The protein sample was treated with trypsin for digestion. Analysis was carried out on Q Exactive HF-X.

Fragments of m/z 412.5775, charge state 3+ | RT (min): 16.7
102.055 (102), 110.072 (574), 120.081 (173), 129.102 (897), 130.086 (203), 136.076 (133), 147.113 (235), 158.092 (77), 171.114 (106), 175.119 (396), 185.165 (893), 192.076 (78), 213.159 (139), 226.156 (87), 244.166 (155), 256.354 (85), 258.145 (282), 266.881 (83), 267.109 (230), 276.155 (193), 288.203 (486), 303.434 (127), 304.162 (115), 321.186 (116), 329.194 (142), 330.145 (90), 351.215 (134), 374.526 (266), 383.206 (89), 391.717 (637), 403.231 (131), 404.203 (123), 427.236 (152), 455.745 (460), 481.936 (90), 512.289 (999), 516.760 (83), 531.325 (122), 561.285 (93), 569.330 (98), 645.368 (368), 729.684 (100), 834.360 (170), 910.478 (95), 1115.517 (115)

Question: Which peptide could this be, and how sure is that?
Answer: {"VILGAHNEKVR": 0.98}

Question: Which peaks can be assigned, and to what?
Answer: 512.289: y9^2; 185.165: a2; 391.717: y6^2; 110.072: imm H; 455.745: y8^2; 175.119: y1; 645.368: y5; 258.145: EK internal; 427.236: y7^2; 213.159: b2; 531.325: y4; 171.114: LG internal; 102.055: imm E; 910.478: y8; 383.206: y6-NH3^2; 158.092: y1-NH3